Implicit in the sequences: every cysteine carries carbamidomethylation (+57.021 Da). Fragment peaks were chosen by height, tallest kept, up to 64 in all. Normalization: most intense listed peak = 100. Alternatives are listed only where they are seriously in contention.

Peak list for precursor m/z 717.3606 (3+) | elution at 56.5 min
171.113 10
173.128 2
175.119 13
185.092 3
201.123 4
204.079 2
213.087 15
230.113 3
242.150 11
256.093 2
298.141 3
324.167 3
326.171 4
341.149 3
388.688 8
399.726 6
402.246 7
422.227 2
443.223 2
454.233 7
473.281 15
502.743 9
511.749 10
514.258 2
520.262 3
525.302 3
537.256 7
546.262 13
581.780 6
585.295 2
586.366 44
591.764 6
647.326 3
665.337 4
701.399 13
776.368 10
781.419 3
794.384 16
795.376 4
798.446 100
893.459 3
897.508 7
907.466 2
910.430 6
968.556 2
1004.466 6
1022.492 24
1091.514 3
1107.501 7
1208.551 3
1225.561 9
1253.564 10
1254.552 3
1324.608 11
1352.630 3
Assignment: Q(+0.98)HRIEEIDCAVPDIAGVAR
Est. probability: 95%
Not ruled out: none close
Molecular formula: C90H148N28O31S
Calculated mass: 2149.0586 Da
Share of listed intensity explained: 79%
Cleavages seen: 12 of 18
Residues the ladder does not order: Q1-E5, G16-A18
Peak labels:
y1 +R: 175.119
y4 +GVA: 402.246
y5 +A: 473.281
y6 +I: 586.366
y7 +D: 701.399
y8 +P: 798.446
y8^2+: 399.726
y9 +V: 897.508
y10 +A: 968.556
b5: 665.337
b6 +E: 794.384
b7 +I: 907.466
b7^2+: 454.233
b8 +D: 1022.492
b8^2+: 511.749
b9^2+ +C: 591.764
b10 +A: 1253.564
b11 +V: 1352.630
y8-NH3: 781.419
b5-H2O: 647.326
b5-H2O^2+: 324.167
b6-H2O: 776.368
b6-H2O^2+: 388.688
b8-H2O: 1004.466
b8-H2O^2+: 502.743
a10: 1225.561
int. AV: 171.113
int. PD-CO: 185.092
int. PD: 213.087
int. IAG: 242.150
int. PDI: 326.171

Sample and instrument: Source species: Hyphomicrobium sp. MC8b. The sample: strain: MC8b; material: cells; medium: mineral minimal medium; time: exponential phase; genome: PRJEB40967. Protease used: trypsin. Mass spectrometer used: Q Exactive HF.